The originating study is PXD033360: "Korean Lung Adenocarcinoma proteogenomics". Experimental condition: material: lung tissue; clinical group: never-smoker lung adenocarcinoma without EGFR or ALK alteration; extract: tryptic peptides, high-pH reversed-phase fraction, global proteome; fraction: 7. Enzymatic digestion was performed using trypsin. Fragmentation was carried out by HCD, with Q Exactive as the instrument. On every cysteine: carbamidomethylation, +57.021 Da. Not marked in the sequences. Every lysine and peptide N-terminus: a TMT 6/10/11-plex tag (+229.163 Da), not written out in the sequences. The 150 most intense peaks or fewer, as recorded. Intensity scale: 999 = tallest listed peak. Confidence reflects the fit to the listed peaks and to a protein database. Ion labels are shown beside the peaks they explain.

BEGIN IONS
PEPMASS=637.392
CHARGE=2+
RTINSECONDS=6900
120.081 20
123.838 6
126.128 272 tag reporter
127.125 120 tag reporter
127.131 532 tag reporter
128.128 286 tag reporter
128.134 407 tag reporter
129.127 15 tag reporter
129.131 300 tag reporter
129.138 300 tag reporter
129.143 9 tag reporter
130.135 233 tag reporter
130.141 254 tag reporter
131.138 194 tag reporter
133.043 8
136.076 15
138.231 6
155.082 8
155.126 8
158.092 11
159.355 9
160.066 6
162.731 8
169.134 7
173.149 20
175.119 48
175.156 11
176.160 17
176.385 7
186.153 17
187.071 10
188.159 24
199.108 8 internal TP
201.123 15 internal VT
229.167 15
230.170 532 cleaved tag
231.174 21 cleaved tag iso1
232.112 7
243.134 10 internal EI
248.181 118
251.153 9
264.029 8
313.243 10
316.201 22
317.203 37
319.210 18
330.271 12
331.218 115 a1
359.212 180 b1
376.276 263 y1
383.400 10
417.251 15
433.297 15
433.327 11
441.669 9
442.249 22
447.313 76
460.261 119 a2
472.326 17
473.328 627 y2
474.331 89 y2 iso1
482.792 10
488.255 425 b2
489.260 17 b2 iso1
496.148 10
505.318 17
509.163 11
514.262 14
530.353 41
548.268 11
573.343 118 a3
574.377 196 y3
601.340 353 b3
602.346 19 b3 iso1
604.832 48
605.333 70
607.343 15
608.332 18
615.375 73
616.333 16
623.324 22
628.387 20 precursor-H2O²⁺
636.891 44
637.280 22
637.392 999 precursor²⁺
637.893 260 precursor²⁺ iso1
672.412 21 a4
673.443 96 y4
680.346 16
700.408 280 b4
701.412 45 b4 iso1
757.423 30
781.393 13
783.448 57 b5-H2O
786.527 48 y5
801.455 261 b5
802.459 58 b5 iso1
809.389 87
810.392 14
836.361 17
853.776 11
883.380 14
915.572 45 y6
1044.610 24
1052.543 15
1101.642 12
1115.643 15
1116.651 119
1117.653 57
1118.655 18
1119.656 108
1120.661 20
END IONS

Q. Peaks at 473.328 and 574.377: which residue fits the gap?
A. Gap: 101.049 | Match: threonine (T) | Residue mass: 101.048

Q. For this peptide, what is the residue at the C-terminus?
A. Lysine, K.

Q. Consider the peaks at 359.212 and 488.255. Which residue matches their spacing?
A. A residue mass of 129.043, that of glutamate (E), matches the observed gap of 129.043.

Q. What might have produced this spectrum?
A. EEIVTPK
Assignment confidence: high, 99%

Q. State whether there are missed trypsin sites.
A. Zero.

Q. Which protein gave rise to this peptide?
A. Cyclin-dependent kinase 12 (CDK12, Q9NYV4), residues 510 to 516.